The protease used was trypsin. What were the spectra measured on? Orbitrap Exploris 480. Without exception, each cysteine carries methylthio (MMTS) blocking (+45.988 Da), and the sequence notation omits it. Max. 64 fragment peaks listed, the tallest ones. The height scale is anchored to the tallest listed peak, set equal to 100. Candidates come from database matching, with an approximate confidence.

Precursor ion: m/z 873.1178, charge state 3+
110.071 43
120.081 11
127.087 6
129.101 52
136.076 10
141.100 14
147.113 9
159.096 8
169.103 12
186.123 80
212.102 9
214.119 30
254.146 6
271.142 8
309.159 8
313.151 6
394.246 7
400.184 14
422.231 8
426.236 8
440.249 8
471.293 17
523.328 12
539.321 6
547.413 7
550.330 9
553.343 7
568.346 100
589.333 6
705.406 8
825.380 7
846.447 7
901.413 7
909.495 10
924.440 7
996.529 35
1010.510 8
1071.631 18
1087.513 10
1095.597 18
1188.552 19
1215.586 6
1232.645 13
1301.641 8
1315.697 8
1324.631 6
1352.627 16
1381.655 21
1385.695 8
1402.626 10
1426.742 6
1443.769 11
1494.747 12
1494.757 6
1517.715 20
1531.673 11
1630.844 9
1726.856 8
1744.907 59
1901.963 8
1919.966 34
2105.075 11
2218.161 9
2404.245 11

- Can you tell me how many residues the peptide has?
  24 residues in total.

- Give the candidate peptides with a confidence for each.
  NVGELGKPNTLICHVSGFHPPNIK
Confidence in the match: almost certain
Lower-ranked matches: none

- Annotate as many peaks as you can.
  568.346  y5
186.123  a2
129.101  y1-H2O
110.071  immonium H
996.529  y9
1919.966  y17
214.119  b2
1381.655  y12
1095.597  y10
471.293  y4
400.184  b4
1232.645  y11
1494.747  y13
2404.245  y22
2105.075  y19
120.081  immonium F
212.102  internal-PN
147.113  y1
2218.161  y20
309.159  internal-PPN
705.406  y6
1901.963  y17-H2O
1385.695  b13
271.142  b3
426.236  internal-PNTL
313.151  internal-PNT
539.321  internal-PNTLI